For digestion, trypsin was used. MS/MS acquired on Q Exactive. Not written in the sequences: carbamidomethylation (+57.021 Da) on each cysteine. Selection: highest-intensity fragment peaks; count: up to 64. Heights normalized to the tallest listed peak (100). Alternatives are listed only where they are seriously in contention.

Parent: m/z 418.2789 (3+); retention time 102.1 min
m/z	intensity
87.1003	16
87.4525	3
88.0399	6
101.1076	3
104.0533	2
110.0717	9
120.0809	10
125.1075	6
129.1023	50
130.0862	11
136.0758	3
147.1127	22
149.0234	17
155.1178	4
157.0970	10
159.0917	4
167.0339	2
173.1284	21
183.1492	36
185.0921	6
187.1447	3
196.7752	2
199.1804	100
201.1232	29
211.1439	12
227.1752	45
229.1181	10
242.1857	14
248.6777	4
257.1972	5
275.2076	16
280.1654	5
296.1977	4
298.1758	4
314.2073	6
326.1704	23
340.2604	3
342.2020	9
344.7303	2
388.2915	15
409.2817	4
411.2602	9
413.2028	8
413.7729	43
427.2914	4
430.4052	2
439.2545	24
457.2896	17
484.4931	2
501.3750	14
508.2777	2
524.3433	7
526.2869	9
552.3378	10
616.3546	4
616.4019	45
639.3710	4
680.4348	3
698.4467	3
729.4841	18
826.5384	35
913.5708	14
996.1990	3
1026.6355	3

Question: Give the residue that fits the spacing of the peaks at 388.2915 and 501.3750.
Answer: Taking the difference yields 113.0835, in agreement with leucine or isoleucine (L/I), residue mass 113.0841.

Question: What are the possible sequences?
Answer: ILLSPIDILKK - 99%

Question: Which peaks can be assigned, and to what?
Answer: {"147.11": "y1", "275.21": "y2", "388.29": "y3", "501.38": "y4", "616.40": "y5", "729.48": "y6", "826.54": "y7", "413.77": "y7²⁺", "913.57": "y8", "457.29": "y8²⁺", "227.18": "b2", "340.26": "b3", "427.29": "b4", "524.34": "b5", "129.10": "y1-H2O", "130.09": "y1-NH3", "257.20": "y2-H2O", "409.28": "b4-H2O", "199.18": "a2", "157.10": "SP-CO internal", "173.13": "LS-CO internal", "183.15": "PI-CO internal", "185.09": "SP internal", "201.12": "LS internal", "211.14": "PI internal", "229.12": "ID internal", "242.19": "LK internal", "280.17": "LSP-H2O internal", "296.20": "LLS-H2O internal", "298.18": "LSP internal", "314.21": "LLS internal", "326.17": "PID internal", "342.20": "IDI internal", "411.26": "LLSP internal", "413.20": "SPID internal", "439.25": "PIDI internal", "552.34": "PIDIL internal", "680.43": "PIDILK internal", "88.04": "imm(D)", "101.11": "imm(K)"}

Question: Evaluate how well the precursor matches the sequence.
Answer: Theory gives m/z 418.2795; the error is then -1.4 ppm.

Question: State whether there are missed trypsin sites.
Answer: The number of missed sites is 1: after K10.

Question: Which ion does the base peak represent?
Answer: Peak m/z 199.1804 -> a2: the first 2 residues (IL), charge 1+, minus CO.

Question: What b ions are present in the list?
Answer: b2, b3, b4 and b5.